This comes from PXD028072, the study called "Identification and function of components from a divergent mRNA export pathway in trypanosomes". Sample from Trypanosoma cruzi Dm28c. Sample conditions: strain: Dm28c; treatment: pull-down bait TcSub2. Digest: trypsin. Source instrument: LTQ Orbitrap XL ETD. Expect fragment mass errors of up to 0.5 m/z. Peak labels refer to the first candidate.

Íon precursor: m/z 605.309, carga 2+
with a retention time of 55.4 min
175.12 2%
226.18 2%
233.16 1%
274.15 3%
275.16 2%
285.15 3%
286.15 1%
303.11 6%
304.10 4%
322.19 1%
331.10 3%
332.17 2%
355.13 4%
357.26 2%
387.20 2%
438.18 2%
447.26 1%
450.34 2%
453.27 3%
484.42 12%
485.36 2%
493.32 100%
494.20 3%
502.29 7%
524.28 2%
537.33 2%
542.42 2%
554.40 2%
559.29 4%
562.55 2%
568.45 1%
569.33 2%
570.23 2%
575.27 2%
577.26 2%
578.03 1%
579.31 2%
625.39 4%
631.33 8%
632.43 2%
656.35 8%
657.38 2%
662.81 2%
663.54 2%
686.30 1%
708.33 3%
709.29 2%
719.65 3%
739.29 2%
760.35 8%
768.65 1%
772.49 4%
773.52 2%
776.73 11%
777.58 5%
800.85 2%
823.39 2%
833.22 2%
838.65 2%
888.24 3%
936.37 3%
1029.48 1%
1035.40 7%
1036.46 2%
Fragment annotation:
  274.15 y2
  387.20 y3
  502.29 y4
  631.33 y5
  760.35 y6
  493.32 y8^2+
  708.33 b6
  823.39 b7
  936.37 b8
  1035.40 b9
  484.42 y8-18^2+
  632.43 y5 iso1
  709.29 b6 iso1
  1036.46 b9 iso1
Putative peptide: [Gln->pyro-Glu]-QLPQEEDIVR
Posterior probability: 99%
Modifications: cyclisation to pyroglutamate on the N-terminus; Matched intensity: 56%; From protein: Uncharacterized protein (TCDM_07708, V5BE04); Precursor neutral mass: 1208.603 Da